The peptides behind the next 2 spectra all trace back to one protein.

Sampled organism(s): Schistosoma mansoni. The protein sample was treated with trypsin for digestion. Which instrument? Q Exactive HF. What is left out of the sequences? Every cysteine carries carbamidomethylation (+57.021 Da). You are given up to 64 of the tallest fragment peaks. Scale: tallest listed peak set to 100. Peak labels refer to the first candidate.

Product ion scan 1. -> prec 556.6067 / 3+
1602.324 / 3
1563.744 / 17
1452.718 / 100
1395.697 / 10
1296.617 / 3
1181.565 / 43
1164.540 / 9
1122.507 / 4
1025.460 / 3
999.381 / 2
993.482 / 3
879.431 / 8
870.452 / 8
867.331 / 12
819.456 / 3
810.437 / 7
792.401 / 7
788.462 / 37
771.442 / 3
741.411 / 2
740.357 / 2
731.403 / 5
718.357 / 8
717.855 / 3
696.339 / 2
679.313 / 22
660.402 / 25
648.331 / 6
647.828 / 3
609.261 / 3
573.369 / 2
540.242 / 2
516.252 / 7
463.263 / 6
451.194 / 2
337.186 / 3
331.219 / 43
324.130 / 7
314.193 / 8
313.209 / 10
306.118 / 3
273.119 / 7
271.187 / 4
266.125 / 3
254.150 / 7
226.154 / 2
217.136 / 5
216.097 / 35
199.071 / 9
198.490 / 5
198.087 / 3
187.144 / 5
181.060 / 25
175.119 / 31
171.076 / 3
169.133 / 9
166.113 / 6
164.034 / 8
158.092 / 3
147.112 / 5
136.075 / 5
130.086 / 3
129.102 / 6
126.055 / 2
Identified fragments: 175.119: y1 +R, 331.219: y2 +R, 166.113: y2^2, 696.339: y5 +YSD, 1181.565: y10, 647.828: y11^2 +L, 1395.697: y12 +T, 1452.718: y13 +G, 216.097: b2 +SQ, 273.119: b3 +G, 158.092: y1-NH3, 313.209: y2-H2O, 314.193: y2-NH3, 516.252: y4-NH3, 679.313: y5-NH3, 792.401: y6-NH3, 879.431: y7-NH3, 993.482: y8-NH3, 1164.540: y10-NH3, 717.855: y13-H2O^2, 1563.744: y14-NH3, 198.087: b2-H2O, 199.071: b2-NH3, 136.075: imm. Y
ID: SQGTLGNNSIYSDRR, probability 0.99
Probable second peptide in the scan: DAHQSLLATR, charge 2, m/z 556.29; its peaks: 324.130: b3, 573.369: y5, 660.402: y6, 788.462: y7

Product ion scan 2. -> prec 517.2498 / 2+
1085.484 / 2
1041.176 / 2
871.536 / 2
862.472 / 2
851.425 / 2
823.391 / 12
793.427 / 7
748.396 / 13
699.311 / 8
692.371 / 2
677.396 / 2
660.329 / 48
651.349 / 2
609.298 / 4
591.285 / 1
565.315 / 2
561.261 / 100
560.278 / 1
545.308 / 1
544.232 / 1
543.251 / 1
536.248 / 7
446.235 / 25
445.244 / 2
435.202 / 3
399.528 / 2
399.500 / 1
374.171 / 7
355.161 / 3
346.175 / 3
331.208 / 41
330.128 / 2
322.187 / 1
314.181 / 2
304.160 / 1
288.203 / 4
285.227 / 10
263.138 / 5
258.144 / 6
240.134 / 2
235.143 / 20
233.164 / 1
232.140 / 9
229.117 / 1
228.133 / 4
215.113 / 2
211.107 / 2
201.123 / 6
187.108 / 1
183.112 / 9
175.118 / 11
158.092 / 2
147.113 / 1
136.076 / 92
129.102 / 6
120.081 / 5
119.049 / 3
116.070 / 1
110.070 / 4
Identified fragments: 175.118: y1 +R, 232.140: y2 +G, 331.208: y3 +V, 446.235: y4 +D, 561.261: y5 +D, 660.329: y6 +V, 823.391: y7 +Y, 211.107: b2 +[Gln->pyro-Glu]-QV, 374.171: b3 +Y, 158.092: y1-NH3, 215.113: y2-NH3, 314.181: y3-NH3, 543.251: y5-H2O, 544.232: y5-NH3, 183.112: a2, 346.175: a3, 235.143: VY-CO internal, 263.138: VY internal, 330.128: VDD internal, 136.076: imm. Y
ID: [Gln->pyro-Glu]-QVYVDDVGR, probability 0.99

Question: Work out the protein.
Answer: DUF3800 domain-containing protein (G4LX23).

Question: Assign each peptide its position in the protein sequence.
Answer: QVYVDDVGR (164-172), SQGTLGNNSIYSDRR (268-282).

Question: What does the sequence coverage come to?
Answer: 24 of its 300 residues (8%).